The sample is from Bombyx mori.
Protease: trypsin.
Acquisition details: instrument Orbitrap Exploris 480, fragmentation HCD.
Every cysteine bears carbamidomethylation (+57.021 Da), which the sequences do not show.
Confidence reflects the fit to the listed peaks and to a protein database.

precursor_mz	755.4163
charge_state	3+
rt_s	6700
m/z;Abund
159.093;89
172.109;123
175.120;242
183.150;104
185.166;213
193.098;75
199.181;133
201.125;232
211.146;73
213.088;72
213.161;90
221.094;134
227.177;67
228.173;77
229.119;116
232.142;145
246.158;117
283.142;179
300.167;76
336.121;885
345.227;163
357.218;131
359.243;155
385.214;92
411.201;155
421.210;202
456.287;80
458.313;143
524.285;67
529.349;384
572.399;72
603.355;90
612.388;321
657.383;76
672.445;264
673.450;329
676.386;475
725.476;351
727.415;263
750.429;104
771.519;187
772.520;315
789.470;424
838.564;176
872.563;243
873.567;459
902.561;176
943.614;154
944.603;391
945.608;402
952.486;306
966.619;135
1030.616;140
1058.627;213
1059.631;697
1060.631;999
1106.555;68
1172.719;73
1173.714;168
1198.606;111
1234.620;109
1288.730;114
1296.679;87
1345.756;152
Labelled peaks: 175.120 [y1 +R] | 246.158 [y2 +A] | 359.243 [y3 +I] | 529.349 [y5 +GI] | 676.386 [y6 +M[Oxidation]] | 789.470 [y7 +I] | 902.561 [y8 +L] | 1030.616 [y9 +Q] | 228.173 [b2 +VK] | 357.218 [b3 +E] | 456.287 [b4 +V] | 603.355 [b5 +F] | 750.429 [b6 +F] | 952.486 [b8 +SD] | 1106.555 [b10 +PG] | 1234.620 [b11 +Q] | 612.388 [y6-64] | 725.476 [y7-64] | 966.619 [y9-64] | 211.146 [b2-17] | 283.142 [internal PGQ] | 411.201 [internal PGQQ] | 524.285 [internal PGQQL]
Possible identities: {"VKEVFFSDPGQQLIM[Oxidation]GIIAR": "99%"}
Modified residues: oxidation on M15
Formula: C103H166N26O29S
Monoisotopic mass: 2263.2035 Da
Explained intensity: 32%
Cleavages seen: 15 of 19
From protein: Salivary secreted peptide (100500745, C1PIJ1)
Protein positions: 50-69
Residues whose order the peaks leave open: V1-K2, S7-D8, P9-G10, G16-I17
Another precursor seems to contribute: YGDIDATVTIILGR, 2+, precursor 753.92. Ions: 221.094 [b2] | 232.142 [y2] | 336.121 [b3] | 345.227 [y3] | 458.313 [y4] | 672.445 [y6] | 771.519 [y7] | 872.563 [y8] | 1058.627 [y10]